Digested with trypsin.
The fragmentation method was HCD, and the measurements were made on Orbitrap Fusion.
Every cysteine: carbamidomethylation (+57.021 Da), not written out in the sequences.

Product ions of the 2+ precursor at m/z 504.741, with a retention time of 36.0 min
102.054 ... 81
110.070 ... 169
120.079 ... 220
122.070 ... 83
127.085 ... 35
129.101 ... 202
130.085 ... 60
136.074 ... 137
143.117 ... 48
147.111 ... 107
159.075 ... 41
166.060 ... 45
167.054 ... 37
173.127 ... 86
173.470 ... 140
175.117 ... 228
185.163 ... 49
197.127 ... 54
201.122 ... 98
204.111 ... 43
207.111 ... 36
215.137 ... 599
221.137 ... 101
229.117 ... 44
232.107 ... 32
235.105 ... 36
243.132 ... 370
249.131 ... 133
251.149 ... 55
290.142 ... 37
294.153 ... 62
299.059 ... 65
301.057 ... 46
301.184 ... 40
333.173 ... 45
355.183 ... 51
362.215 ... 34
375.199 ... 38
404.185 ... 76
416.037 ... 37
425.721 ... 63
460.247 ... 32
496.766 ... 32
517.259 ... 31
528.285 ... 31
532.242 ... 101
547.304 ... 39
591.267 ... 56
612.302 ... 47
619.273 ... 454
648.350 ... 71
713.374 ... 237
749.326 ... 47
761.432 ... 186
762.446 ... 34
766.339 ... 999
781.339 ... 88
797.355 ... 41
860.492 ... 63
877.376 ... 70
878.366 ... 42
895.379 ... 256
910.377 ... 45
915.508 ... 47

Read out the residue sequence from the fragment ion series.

For the precursor at m/z 504.741 in charge state 2+, the neutral mass is 1007.467 Da.

y ions: C-terminus first, starting mass water plus a proton (19.018):
y1 175.117: +156.099 = R
y2 290.142: +115.025 = D
y3 404.185: +114.043 = N
y4 532.242: +128.057 = Q
y5 619.273: +87.031 = S
y6 766.339: +147.066 = F
y7 895.379: +129.040 = E
From the final y ion to the full peptide (MH+): 113.10 = L/I

The peptide that matches is LEFSQNDR, with a calculated mass of 1007.467 Da. The mass differences alone cannot distinguish L from I.

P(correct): 99%
Fragment annotation: imm(E) = 102.054, imm(F) = 120.079, y1 = 175.117, int. FS-CO = 207.111, a2 = 215.137, int. FS = 235.105, b2 = 243.132, y2 = 290.142, y3 = 404.185, y4 = 532.242, y5 = 619.273, y6 = 766.339, y7-H2O = 877.376, y7 = 895.379